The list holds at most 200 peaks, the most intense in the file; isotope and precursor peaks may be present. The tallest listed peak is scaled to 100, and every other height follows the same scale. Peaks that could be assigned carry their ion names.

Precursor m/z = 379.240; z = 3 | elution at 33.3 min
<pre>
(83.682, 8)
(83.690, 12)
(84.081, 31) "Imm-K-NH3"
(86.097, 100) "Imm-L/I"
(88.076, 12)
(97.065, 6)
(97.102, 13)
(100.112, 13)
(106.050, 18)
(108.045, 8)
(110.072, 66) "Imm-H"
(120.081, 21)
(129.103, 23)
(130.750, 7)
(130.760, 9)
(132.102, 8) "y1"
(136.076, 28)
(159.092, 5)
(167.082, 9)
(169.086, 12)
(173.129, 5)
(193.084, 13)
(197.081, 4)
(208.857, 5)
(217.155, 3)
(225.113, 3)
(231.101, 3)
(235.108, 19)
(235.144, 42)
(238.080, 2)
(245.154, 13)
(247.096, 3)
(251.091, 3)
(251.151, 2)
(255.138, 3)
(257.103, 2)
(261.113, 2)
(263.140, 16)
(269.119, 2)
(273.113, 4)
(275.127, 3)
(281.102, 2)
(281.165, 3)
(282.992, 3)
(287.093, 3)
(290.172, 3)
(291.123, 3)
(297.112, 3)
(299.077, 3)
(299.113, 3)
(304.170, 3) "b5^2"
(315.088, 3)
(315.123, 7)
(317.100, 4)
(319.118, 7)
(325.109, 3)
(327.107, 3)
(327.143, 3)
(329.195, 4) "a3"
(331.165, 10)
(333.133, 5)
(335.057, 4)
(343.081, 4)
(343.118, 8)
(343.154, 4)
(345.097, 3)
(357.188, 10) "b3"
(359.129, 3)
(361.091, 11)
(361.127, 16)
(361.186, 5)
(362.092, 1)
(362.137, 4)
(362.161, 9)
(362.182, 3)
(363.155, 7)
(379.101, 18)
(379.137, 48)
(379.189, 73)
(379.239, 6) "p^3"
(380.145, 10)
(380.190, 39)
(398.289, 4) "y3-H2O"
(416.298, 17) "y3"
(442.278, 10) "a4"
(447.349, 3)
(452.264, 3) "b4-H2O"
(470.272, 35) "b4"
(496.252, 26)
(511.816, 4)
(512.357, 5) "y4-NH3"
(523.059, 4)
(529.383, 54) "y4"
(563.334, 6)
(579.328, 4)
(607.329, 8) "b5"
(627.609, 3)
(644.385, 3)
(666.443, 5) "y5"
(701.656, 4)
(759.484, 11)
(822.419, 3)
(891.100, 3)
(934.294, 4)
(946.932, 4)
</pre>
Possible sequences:
1. ERALHIRKL | 99%
Chemical formula: C50H90N18O12
Calculated mass: 1134.6986 Da
Intensity explained: 32%
Organism: Homo sapiens

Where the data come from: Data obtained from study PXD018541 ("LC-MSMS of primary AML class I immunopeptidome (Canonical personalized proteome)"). Source organism: Homo sapiens. Experimental condition: material: leukemic blasts; clinical group: acute myeloid leukemia; extract: MHC class I peptides. The analysis was done without digesting the sample with a protease. The instrument was Q Exactive HF.